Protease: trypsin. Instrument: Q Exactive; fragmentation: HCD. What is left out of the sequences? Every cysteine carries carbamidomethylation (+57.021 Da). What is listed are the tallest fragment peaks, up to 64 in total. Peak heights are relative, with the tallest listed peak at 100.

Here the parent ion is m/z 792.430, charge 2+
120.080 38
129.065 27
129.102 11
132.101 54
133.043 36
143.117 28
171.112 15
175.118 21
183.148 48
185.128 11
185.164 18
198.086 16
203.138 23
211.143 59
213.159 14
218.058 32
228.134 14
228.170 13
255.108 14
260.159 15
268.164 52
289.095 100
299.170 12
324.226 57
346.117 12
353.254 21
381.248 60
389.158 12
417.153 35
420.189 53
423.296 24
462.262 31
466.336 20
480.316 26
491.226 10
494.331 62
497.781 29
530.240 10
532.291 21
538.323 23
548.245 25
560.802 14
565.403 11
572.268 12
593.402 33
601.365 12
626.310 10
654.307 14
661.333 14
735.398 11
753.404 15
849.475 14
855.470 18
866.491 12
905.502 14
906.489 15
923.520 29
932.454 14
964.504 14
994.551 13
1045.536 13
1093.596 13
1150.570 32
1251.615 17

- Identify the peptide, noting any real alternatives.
  GIPLIVDNTLGACGAL [0.99]

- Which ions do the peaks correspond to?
  132.10 [y1]; 133.04 [Imm-C(cam)]; 143.12 [a2]; 171.11 [b2]; 185.13 [y2-H2O]; 203.14 [y2]; 260.16 [y3]; 268.16 [b3]; 289.10 [int GAC]; 324.23 [int IPL]; 346.12 [int GACG]; 353.25 [a4]; 381.25 [b4]; 420.19 [y4]; 423.30 [int PLIV]; 466.34 [a5]; 491.23 [y5]; 494.33 [b5]; 538.32 [int PLIVD]; 548.25 [y6]; 565.40 [a6]; 593.40 [b6]; 661.33 [y7]; 905.50 [b9-H2O]; 906.49 [b9-NH3]; 923.52 [b9]

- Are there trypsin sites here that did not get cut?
  Missed sites: 0.

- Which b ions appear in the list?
  b2, b3, b4, b5, b6 and b9.